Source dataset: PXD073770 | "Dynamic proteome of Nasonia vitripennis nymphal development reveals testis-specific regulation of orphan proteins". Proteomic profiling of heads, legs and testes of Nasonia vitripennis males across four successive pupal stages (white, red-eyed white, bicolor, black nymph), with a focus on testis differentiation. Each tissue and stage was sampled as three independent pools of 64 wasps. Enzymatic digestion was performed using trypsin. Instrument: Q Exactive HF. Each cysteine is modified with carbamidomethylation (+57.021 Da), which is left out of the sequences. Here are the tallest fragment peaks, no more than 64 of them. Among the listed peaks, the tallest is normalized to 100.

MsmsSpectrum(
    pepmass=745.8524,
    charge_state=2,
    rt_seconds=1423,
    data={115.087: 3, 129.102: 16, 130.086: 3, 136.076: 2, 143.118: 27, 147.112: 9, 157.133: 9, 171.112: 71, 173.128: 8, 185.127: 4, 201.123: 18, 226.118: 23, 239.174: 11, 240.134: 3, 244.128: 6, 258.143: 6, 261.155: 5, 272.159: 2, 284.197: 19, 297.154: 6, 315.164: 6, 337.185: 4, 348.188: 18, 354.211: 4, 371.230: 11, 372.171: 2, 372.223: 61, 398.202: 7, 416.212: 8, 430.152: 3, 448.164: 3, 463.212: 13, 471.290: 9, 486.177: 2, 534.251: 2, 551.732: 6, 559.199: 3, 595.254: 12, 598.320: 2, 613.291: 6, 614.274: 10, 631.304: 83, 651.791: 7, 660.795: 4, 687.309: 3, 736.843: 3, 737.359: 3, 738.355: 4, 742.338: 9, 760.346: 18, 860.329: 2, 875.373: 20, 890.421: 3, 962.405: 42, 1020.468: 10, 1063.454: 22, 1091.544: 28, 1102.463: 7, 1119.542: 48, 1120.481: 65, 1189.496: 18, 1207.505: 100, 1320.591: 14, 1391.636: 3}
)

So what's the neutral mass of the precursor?
That works out to 1489.690 Da: (m/z − 1.00728) × 2.

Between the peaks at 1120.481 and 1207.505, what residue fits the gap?
Measured gap 87.024 versus residue mass 87.032: a match to serine (S).

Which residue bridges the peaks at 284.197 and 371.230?
The interval measures 87.033 and matches serine (S), residue mass 87.032.

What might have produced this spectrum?
VAISGTSDEPADSNK
Estimated confidence: 0.99

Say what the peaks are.
1207.505 y12, 631.304 y6, 171.112 b2, 1120.481 y11, 962.405 y9, 143.118 a2, 1063.454 y10, 875.373 y8, 284.197 b3, 1189.496 y12-H2O, 760.346 y7, 201.123 internal-IS, 348.188 y3, 129.102 y1-H2O, 1320.591 y13, 463.212 y4, 595.254 y12-H2O++, 371.230 b4, 614.274 y6-NH3, 742.338 y7-H2O, 147.112 y1, 157.133 internal-AI-CO, 173.128 internal-IS-CO, 1102.463 y11-H2O, 651.791 y13-H2O++, 258.143 internal-ISG, 551.732 y11-H2O++, 613.291 y6-H2O, 244.128 y2-NH3, 261.155 y2, 185.127 internal-AI, 660.795 y13++, 240.134 internal-ISG-H2O, 130.086 y1-NH3, 736.843 prec-H2O++, 1391.636 y14, 687.309 y14-H2O++, 534.251 y5, 598.320 b7-H2O, 272.159 internal-AIS

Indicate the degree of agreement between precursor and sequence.
The m/z should be 745.8521 in theory, so the error is +0.4 ppm.

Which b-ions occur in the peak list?
b2, b3 and b4.

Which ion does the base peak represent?
Peak at m/z 1207.505, assigned y12: the last 12 residues (SGTSDEPADSNK), charge 1+.

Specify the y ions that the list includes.
y1, y2, y3, y4, y5, y6, y7, y8, y9, y10, y11, y12, y13 and y14.